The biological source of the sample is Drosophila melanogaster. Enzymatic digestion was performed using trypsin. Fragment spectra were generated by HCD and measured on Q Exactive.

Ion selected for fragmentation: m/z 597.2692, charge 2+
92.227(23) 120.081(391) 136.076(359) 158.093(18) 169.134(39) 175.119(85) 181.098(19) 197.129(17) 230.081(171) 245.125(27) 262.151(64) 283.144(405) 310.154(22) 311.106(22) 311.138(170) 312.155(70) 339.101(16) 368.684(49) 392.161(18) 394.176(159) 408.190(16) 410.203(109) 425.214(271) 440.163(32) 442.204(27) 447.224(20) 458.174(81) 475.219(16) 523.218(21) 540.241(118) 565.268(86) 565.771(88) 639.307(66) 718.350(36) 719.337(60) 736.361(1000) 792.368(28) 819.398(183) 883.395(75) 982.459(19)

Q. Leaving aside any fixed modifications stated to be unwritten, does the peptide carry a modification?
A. Affirmative: oxidation on M3.

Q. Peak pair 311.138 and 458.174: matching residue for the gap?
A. With a residue mass of 147.035, methionine (M) with oxidation matches the gap of 147.036.

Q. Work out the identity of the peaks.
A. 120.081 = immonium F, 136.076 = immonium Y, 158.093 = y1-NH3, 169.134 = int PV-CO, 175.119 = y1, 197.129 = int PV, 245.125 = y2-NH3, 262.151 = y2, 283.144 = a2, 311.106 = int YM[Oxidation], 311.138 = b2, 312.155 = int PVD, 368.684 = y6 2+, 394.176 = b3-CH4SO, 408.190 = y3-NH3, 410.203 = y7-CH4SO 2+, 425.214 = y3, 440.163 = b3-H2O, 442.204 = y7 2+, 458.174 = b3, 475.219 = int PVDY, 523.218 = y4-NH3, 540.241 = y4, 565.268 = prec-CH4SO 2+, 565.771 = prec-CH4SO 2+ iso1, 639.307 = y5, 718.350 = y6-H2O, 719.337 = y6-NH3, 736.361 = y6, 819.398 = y7-CH4SO, 883.395 = y7, 982.459 = y8-CH4SO

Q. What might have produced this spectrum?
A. FYM[Oxidation]PVDYSR
ID confidence: secure, 99%

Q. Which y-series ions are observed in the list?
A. y1, y2, y3, y4, y5, y6 and y7.

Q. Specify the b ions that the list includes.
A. b2 and b3.

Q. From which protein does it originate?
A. Larval serum protein 1 alpha chain (Lsp1alpha, P11995), residues 295 to 303.

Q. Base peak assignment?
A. Assignment for m/z 736.361: y6, i.e. the last 6 residues (PVDYSR), charge 1+.